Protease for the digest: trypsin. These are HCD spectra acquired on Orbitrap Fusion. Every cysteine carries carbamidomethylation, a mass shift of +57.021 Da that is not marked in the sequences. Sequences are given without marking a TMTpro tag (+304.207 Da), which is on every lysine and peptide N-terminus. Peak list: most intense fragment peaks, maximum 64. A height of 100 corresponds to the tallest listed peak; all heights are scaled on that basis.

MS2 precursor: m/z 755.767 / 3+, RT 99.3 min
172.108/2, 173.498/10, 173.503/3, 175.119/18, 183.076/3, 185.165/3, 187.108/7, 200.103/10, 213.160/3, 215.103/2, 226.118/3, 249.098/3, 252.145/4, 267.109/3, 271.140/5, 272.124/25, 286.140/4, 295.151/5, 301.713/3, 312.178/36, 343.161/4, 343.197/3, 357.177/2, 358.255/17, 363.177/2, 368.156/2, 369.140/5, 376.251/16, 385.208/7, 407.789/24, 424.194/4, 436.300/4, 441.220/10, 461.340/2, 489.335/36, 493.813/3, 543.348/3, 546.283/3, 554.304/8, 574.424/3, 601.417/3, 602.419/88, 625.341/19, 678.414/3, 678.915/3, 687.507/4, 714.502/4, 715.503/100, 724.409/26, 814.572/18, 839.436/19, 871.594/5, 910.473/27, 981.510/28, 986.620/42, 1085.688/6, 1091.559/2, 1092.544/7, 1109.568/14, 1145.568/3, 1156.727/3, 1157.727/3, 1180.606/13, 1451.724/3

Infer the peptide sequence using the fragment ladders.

The precursor at m/z 755.767 with charge 3+ has a neutral mass of 2264.279 Da.

y ladder (C-terminus first), start = water + proton (19.018):
y1 175.119: +156.101 = R
y2 312.178: +137.059 = H
y3 441.220: +129.042 = E
y4 554.304: +113.084 = L/I
y5 625.341: +71.037 = A
y6 724.409: +99.068 = V
y7 839.436: +115.027 = D
y8 910.473: +71.037 = A
y9 981.510: +71.037 = A
y10 1109.568: +128.058 = Q
y11 1180.606: +71.038 = A
y ion 1451.724: +271.118 = perhaps D + R (order unknown)
What remains between the final y ion and the whole peptide (MH+)? 813.56 = a stretch of undetermined residues

b series | from N-terminus | start H+ (1.007):
b1 376.251: +375.244 = A with the terminal +304.21
b2 489.335: +113.084 = L/I
b3 602.419: +113.084 = L/I
b4 715.503: +113.084 = L/I
b5 814.572: +99.069 = V
b6 871.594: +57.022 = G
b7 986.620: +115.026 = D
b8 1085.688: +99.068 = V
b9 1156.727: +71.039 = A

The spectrum matches ALLLVGDVAQAADVAIEHR, whose calculated mass is 2264.281 Da. Telling L from I takes more than these masses.

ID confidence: 99%
Fragment assignments: 175.119 y1; 312.178 y2; 441.220 y3; 554.304 y4; 625.341 y5; 724.409 y6; 839.436 y7; 910.473 y8; 981.510 y9; 1109.568 y10; 1180.606 y11; 1451.724 y14; 376.251 b1; 489.335 b2; 602.419 b3; 715.503 b4; 814.572 b5; 871.594 b6; 986.620 b7; 1085.688 b8; 1156.727 b9; 295.151 y2-NH3; 424.194 y3-NH3; 1091.559 y10-H2O; 1092.544 y10-NH3; 546.283 y10-H2O²⁺; 461.340 a2; 574.424 a3; 687.507 a4; 172.108 internal AQ-CO; 185.165 internal LV-CO; 187.108 internal DV-CO; 200.103 internal AQ; 213.160 internal LV; 215.103 internal DV; 249.098 internal EH-H2O; 267.109 internal EH; 271.140 internal AQA; 272.124 internal VGD; 286.140 internal DVA; 343.161 internal GDVA; 357.177 internal AADV; 385.208 internal LVGD; 1157.727 b9 13C